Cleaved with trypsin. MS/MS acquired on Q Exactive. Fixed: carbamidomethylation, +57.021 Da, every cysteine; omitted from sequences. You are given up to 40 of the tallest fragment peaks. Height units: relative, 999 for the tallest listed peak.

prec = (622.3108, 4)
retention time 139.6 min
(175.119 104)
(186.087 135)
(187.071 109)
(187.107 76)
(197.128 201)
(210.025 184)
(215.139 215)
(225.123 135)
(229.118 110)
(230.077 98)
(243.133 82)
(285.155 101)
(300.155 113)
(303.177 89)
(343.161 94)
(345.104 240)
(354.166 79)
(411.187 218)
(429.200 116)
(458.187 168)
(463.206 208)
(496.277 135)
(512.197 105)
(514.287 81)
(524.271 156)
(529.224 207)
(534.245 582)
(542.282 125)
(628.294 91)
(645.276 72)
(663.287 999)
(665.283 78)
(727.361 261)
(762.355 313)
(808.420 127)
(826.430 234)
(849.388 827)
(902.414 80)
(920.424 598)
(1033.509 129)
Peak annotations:
175.12 → y1 +R
303.18 → y2 +Q
463.21 → y3 +C
534.25 → y4 +A
663.29 → y5 +E
762.36 → y6 +V
849.39 → y7 +S
920.42 → y8 +A
1033.51 → y9 +L
243.13 → b2 +EI
429.20 → b4 +EG
542.28 → b5 +I
727.36 → b7 +GQ
826.43 → b8 +V
645.28 → y5-H2O
902.41 → y8-H2O
225.12 → b2-H2O
354.17 → b3-H2O
411.19 → b4-H2O
524.27 → b5-H2O
808.42 → b8-H2O
215.14 → a2
514.29 → a5
186.09 → internal GQ
187.07 → internal EG
187.11 → internal SV
229.12 → internal LD
230.08 → internal DN
285.16 → internal GQV
300.16 → internal IEG
343.16 → internal LDN
345.10 → internal DND
458.19 → internal LDND
Hits:
#1 EIEGIGQVVALDNDLASVEACQR [99%]
Mods: only the fixed ones; Elemental formula: C103H172N30O39S; Precursor mass error: +0.9 ppm; Intensity explained: 88%; Neutral mass: 2485.214 Da